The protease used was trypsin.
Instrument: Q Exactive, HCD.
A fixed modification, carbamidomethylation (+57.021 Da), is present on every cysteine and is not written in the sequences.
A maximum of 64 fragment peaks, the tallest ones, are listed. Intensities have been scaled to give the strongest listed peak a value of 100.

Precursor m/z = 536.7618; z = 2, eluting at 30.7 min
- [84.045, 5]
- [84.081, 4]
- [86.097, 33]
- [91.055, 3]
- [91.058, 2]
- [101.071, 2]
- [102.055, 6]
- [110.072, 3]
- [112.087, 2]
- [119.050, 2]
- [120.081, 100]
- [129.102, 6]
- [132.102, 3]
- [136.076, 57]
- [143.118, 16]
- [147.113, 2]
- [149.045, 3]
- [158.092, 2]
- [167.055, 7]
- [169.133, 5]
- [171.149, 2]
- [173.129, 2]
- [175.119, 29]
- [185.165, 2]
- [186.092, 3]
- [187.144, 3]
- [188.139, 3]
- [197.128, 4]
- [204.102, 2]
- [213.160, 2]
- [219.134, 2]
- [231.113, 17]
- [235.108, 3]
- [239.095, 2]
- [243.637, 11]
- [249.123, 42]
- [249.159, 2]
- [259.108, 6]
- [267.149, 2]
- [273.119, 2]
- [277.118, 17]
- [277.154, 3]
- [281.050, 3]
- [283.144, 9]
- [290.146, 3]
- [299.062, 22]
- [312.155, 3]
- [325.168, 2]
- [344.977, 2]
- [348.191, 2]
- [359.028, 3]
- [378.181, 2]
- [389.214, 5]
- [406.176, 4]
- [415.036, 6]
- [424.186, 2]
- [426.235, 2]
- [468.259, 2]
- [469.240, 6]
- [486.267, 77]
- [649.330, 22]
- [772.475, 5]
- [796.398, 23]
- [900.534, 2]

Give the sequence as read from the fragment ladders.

Neutral mass 1071.509 Da (precursor m/z 536.7618, 2+).

y series, C-terminal end first, starting from the mass of water plus a proton (19.018):
y1 175.119: +156.101 = R
y2 290.146: +115.027 = D
y3 389.214: +99.068 = V
y4 486.267: +97.053 = P
y5 649.330: +163.063 = Y
y6 796.398: +147.068 = F
From the end of the y ladder to the whole peptide (MH+): 276.12 = perhaps E + F (order unknown)

b series read N-terminus first; origin at a proton (1.007):
b2 277.118: +276.111 = perhaps E + F (order unknown)
b3 424.186: +147.068 = F

Putting the steps together: [gap 276.111]FYPVDR. This is not a full sequence.

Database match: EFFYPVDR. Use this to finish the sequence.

276.111: EF, 276.111 by calculation
The peptide's calculated mass is 1071.503 Da.

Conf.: firm
Explained peaks: 120.081 imm F, 486.267 y4, 136.076 imm Y, 249.123 a2, 175.119 y1, 796.398 y6, 649.330 y5, 277.118 b2, 243.637 y4 2+, 469.240 y4-NH3, 102.055 a1, 259.108 b2-H2O, 389.214 y3, 169.133 internal-PV-CO, 84.045 imm E-H2O, 406.176 b3-H2O, 197.128 internal-PV, 290.146 y2, 312.155 internal-PVD, 158.092 y1-NH3, 273.119 y2-NH3, 325.168 y5 2+, 112.087 imm R-NH3, 424.186 b3, 468.259 y4-H2O